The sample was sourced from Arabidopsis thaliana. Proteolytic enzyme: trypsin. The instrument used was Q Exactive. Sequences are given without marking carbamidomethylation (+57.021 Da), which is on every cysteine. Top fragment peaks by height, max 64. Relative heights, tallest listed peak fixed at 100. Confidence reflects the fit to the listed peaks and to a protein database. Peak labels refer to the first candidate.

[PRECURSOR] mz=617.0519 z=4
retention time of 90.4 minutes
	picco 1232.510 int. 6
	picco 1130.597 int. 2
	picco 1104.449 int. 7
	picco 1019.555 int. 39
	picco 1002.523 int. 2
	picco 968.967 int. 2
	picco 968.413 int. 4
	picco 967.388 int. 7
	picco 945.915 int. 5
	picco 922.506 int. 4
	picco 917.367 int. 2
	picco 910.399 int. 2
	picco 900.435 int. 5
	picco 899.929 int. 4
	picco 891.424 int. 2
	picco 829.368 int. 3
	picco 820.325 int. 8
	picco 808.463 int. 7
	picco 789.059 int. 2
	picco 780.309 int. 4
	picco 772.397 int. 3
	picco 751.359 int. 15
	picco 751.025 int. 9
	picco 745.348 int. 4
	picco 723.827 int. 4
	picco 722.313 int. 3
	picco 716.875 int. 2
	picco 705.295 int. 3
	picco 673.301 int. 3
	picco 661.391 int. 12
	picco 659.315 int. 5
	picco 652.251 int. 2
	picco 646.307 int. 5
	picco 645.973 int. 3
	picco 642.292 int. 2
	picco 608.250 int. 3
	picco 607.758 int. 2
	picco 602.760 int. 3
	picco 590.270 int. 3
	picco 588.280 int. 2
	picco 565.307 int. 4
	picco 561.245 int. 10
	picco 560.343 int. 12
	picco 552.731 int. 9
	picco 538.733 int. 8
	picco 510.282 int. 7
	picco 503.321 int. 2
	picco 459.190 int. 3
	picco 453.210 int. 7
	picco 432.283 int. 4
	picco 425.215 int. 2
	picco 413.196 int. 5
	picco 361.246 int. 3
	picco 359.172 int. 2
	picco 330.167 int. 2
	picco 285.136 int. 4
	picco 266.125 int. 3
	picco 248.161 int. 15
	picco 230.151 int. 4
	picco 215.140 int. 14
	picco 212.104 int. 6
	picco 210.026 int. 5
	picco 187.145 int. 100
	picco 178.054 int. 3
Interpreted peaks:
* 187.145 = a2
* 1019.555 = y10
* 751.359 = y20 3+ isotope
* 248.161 = y2
* 215.140 = b2
* 560.343 = y6
* 661.391 = y7
* 751.025 = y20 3+
* 808.463 = y8
* 510.282 = y10 2+
* 453.210 = int. DTVH
* 212.104 = int. PN
* 646.307 = y17 3+ isotope
* 900.435 = y16 2+ isotope
* 413.196 = int. FHQ
* 565.307 = y11-H2O 2+
* 922.506 = y9
* 432.283 = y4
* 230.151 = y2-H2O
* 285.136 = int. FH
* 723.827 = b12 2+
* 899.929 = y16 2+
* 645.973 = y17 3+
* 361.246 = y3
* 829.368 = b14 2+
* 266.125 = int. HQ
* 359.172 = int. PNF
* 1002.523 = y10-NH3
* 330.167 = b3
* 503.321 = y5
* 1130.597 = y11-NH3
* 891.424 = y16-NH3 2+
* 588.280 = int. PNFTGA
Suggested sequence: TLDTVHHDDFHQPNFTGAAITK (99%)
Mods: none | Error: +0.6 ppm | Bonds covered: 13 of 21 | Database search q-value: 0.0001 | Precursor neutral mass: 2464.178 Da | Order not fixed by the main ion series: T1-L2, T4-V5, H7-Q12, T21-K22